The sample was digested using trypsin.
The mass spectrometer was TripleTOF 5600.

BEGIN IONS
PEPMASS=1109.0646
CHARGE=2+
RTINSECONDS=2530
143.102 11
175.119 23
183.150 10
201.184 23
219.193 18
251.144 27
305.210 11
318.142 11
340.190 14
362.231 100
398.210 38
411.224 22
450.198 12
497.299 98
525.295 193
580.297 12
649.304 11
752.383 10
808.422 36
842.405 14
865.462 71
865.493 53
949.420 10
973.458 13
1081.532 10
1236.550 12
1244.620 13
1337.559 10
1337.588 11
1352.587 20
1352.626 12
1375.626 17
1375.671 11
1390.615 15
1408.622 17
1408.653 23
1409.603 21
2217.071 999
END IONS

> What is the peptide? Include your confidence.
#1 [iTRAQ8plex]-GYPGYMYTDLATIYER - 99%

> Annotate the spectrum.
175.12 = y1+, 305.21 = intact tag, 318.14 = int(YPG), 362.23 = b1+, 450.20 = y3-NH3+, 497.30 = a2+, 525.30 = b2+, 752.38 = y6+, 865.49 = y7+, 973.46 = b6+, 1081.53 = y9+, 1244.62 = y10+, 1352.63 = b9+, 1375.67 = y11+, 2217.07 = p+